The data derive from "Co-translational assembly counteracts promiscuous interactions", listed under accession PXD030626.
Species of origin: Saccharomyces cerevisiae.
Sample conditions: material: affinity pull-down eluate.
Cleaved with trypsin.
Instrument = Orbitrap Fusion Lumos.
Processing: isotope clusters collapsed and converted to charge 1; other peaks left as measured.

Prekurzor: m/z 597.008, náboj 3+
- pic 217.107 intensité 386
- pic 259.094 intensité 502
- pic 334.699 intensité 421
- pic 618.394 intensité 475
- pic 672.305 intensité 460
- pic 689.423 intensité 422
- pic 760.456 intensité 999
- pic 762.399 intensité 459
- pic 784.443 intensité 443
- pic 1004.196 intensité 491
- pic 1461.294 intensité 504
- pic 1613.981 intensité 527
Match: LANELIEFVAATVTGIK (tentative, 60%)
Measured neutral mass: 1788.002 Da
Ion assignments:
y6	618.394
y7	689.423
y8	760.456